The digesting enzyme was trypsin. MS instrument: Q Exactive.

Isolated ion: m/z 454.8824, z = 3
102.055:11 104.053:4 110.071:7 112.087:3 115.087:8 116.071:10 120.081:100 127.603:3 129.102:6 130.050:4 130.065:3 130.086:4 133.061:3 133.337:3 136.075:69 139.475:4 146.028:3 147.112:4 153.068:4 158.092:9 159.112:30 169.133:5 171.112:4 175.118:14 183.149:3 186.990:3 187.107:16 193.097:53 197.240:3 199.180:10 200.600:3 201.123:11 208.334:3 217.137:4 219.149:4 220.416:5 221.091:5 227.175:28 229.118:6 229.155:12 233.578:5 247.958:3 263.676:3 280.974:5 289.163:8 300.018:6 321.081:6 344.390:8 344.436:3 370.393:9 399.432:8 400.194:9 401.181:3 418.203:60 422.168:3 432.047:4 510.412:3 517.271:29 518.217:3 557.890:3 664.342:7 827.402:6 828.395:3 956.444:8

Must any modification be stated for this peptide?
No modifications to list.

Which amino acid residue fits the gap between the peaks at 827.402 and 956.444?
A gap of 129.042 fits glutamate (E), residue mass 129.043.

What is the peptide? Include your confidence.
#1 GYSVEYFVEGGR	99%

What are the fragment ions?
120.08: imm F, 136.08: imm Y, 418.20: y4, 193.10: a2, 159.11: int. SV-CO, 517.27: y5, 187.11: int. SV, 175.12: y1, 201.12: int. VE-CO, 102.06: imm E, 400.19: y4-H2O, 158.09: y1-NH3, 956.44: y8, 289.16: y3, 664.34: y6, 229.12: int. VE, 827.40: y7, 221.09: b2, 401.18: y4-NH3, 112.09: imm R-NH3, 200.60: y4-H2O^2